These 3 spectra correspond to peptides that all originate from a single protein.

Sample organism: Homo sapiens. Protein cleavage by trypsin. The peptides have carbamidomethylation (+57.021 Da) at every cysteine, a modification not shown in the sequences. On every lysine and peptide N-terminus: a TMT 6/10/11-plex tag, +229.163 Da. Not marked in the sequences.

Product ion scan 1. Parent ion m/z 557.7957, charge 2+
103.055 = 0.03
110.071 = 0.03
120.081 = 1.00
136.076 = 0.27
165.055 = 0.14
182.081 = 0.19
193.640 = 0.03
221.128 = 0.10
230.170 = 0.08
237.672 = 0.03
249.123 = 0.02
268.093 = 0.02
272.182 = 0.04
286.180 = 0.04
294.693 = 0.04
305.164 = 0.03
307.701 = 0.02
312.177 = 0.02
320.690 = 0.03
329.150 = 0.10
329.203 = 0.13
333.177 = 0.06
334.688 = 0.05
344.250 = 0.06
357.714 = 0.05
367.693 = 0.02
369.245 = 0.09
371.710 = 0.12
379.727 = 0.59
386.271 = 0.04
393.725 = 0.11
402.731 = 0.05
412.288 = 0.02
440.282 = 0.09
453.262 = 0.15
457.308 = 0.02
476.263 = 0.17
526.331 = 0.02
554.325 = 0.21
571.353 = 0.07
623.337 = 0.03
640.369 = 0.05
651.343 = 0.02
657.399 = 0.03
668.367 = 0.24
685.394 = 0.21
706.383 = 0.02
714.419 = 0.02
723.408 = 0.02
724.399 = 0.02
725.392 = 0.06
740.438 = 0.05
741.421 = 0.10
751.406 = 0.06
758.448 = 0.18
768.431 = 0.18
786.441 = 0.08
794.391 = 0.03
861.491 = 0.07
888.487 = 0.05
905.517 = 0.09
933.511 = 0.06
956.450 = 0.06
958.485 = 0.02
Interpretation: RANNTFY
Match probability: 99%
Labelled peaks:
103.055 = 0.03 (?)
110.071 = 0.03 (?)
120.081 = 1.00 (imm. F)
136.076 = 0.27 (imm. Y)
165.055 = 0.14 (?)
182.081 = 0.19 (y1)
193.640 = 0.03 (?)
221.128 = 0.10 (internal TF-CO)
230.170 = 0.08 (cleaved tag)
237.672 = 0.03 (?)
249.123 = 0.02 (internal TF)
268.093 = 0.02 (?)
272.182 = 0.04 (?)
286.180 = 0.04 (?)
294.693 = 0.04 (?)
305.164 = 0.03 (?)
307.701 = 0.02 (?)
312.177 = 0.02 (?)
320.690 = 0.03 (?)
329.150 = 0.10 (y2)
329.203 = 0.13 (?)
333.177 = 0.06 (?)
334.688 = 0.05 (b4-NH3^2)
344.250 = 0.06 (?)
357.714 = 0.05 (?)
367.693 = 0.02 (?)
369.245 = 0.09 (?)
371.710 = 0.12 (?)
379.727 = 0.59 (?)
386.271 = 0.04 (b1)
393.725 = 0.11 (b5^2)
402.731 = 0.05 (?)
412.288 = 0.02 (?)
440.282 = 0.09 (b2-NH3)
453.262 = 0.15 (?)
457.308 = 0.02 (b2)
476.263 = 0.17 (?)
526.331 = 0.02 (?)
554.325 = 0.21 (b3-NH3)
571.353 = 0.07 (b3)
623.337 = 0.03 (?)
640.369 = 0.05 (?)
651.343 = 0.02 (?)
657.399 = 0.03 (a4)
668.367 = 0.24 (b4-NH3)
685.394 = 0.21 (b4)
706.383 = 0.02 (?)
714.419 = 0.02 (?)
723.408 = 0.02 (?)
724.399 = 0.02 (?)
725.392 = 0.06 (?)
740.438 = 0.05 (?)
741.421 = 0.10 (?)
751.406 = 0.06 (?)
758.448 = 0.18 (a5)
768.431 = 0.18 (b5-H2O)
786.441 = 0.08 (b5)
794.391 = 0.03 (?)
861.491 = 0.07 (?)
888.487 = 0.05 (?)
905.517 = 0.09 (a6)
933.511 = 0.06 (b6)
956.450 = 0.06 (?)
958.485 = 0.02 (?)

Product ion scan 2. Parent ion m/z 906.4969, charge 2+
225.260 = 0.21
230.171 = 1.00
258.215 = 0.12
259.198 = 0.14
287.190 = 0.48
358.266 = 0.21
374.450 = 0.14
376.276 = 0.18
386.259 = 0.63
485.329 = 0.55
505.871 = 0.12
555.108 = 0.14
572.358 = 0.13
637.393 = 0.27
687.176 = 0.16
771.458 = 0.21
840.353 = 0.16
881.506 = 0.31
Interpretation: GVVSAQCPFGGFK
Match probability: 99%
Labelled peaks:
225.260 = 0.21 (?)
230.171 = 1.00 (cleaved tag)
258.215 = 0.12 (?)
259.198 = 0.14 (a1)
287.190 = 0.48 (b1)
358.266 = 0.21 (a2)
374.450 = 0.14 (?)
376.276 = 0.18 (y1)
386.259 = 0.63 (b2)
485.329 = 0.55 (b3)
505.871 = 0.12 (?)
555.108 = 0.14 (?)
572.358 = 0.13 (b4)
637.393 = 0.27 (y4)
687.176 = 0.16 (?)
771.458 = 0.21 (b6)
840.353 = 0.16 (?)
881.506 = 0.31 (y6)

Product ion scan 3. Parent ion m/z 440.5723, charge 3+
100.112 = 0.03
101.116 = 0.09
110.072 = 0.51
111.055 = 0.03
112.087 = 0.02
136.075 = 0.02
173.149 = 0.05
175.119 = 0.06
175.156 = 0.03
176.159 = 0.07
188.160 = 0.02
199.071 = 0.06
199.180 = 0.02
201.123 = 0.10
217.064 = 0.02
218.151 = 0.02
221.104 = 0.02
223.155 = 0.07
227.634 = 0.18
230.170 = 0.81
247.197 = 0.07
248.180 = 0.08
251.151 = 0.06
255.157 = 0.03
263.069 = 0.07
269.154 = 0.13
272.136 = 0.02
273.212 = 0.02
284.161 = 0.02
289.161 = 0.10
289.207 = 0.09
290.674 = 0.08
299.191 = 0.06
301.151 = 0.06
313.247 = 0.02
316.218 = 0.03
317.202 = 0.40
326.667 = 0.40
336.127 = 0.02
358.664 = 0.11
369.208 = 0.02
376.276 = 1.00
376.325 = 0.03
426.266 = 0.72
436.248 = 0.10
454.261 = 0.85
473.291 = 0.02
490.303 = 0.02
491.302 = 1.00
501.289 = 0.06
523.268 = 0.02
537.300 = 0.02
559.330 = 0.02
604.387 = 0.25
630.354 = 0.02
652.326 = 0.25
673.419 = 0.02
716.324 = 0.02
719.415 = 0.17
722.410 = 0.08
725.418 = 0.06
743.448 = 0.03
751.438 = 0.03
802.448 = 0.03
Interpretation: SHM[+15.9949]DIDK
Match probability: 99%
Labelled peaks:
100.112 = 0.03 (?)
101.116 = 0.09 (?)
110.072 = 0.51 (imm. H)
111.055 = 0.03 (?)
112.087 = 0.02 (?)
136.075 = 0.02 (?)
173.149 = 0.05 (?)
175.119 = 0.06 (?)
175.156 = 0.03 (?)
176.159 = 0.07 (?)
188.160 = 0.02 (?)
199.071 = 0.06 (?)
199.180 = 0.02 (?)
201.123 = 0.10 (?)
217.064 = 0.02 (?)
218.151 = 0.02 (?)
221.104 = 0.02 (?)
223.155 = 0.07 (?)
227.634 = 0.18 (b2^2)
230.170 = 0.81 (cleaved tag)
247.197 = 0.07 (?)
248.180 = 0.08 (?)
251.151 = 0.06 (?)
255.157 = 0.03 (?)
263.069 = 0.07 (internal M[+15.9949]D)
269.154 = 0.13 (?)
272.136 = 0.02 (?)
273.212 = 0.02 (?)
284.161 = 0.02 (?)
289.161 = 0.10 (?)
289.207 = 0.09 (a1)
290.674 = 0.08 (?)
299.191 = 0.06 (?)
301.151 = 0.06 (b3^2)
313.247 = 0.02 (?)
316.218 = 0.03 (?)
317.202 = 0.40 (b1)
326.667 = 0.40 (?)
336.127 = 0.02 (?)
358.664 = 0.11 (b4^2)
369.208 = 0.02 (?)
376.276 = 1.00 (y1)
376.325 = 0.03 (?)
426.266 = 0.72 (a2)
436.248 = 0.10 (b2-H2O)
454.261 = 0.85 (b2)
473.291 = 0.02 (y2-H2O)
490.303 = 0.02 (?)
491.302 = 1.00 (y2)
501.289 = 0.06 (?)
523.268 = 0.02 (?)
537.300 = 0.02 (b3-CH4SO)
559.330 = 0.02 (?)
604.387 = 0.25 (y3)
630.354 = 0.02 (?)
652.326 = 0.25 (b4-CH4SO)
673.419 = 0.02 (?)
716.324 = 0.02 (b4)
719.415 = 0.17 (y4)
722.410 = 0.08 (?)
725.418 = 0.06 (?)
743.448 = 0.03 (?)
751.438 = 0.03 (?)
802.448 = 0.03 (y5-CH4SO)

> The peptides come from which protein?
Aldehyde dehydrogenase 1A1 (ALDH1A1, P00352).

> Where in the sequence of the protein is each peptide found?
SHMDIDK (235-241), RANNTFY (420-426), GVVSAQCPFGGFK (458-470).

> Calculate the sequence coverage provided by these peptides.
Covered residues: 27/501 (5%).